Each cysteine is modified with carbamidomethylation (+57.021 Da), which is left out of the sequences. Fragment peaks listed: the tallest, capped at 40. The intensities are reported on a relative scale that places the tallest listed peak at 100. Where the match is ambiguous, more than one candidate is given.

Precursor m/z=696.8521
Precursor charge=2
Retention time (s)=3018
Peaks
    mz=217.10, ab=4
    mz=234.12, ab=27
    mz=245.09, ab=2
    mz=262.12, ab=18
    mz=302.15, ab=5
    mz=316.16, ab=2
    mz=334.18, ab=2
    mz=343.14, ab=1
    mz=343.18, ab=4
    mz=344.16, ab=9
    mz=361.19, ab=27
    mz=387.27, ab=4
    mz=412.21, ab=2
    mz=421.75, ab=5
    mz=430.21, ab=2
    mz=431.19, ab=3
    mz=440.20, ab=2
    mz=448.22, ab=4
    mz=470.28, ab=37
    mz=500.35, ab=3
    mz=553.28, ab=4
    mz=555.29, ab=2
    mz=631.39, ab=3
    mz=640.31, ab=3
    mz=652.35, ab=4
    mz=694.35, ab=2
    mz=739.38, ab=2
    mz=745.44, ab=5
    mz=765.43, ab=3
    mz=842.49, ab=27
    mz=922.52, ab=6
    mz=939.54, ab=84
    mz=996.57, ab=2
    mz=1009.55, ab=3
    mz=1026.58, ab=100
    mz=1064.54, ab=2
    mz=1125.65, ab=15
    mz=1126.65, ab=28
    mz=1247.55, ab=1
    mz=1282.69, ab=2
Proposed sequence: YSNAYMLVYIR (60%)
Measured neutral mass: 1391.690 Da
Peaks accounted for: none made

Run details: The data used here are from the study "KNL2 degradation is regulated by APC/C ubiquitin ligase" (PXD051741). Sampled organism(s): Arabidopsis thaliana. Sample details: extract: IgG bead affinity purification, in-gel tryptic digest. Digestion: trypsin. The instrument was maXis.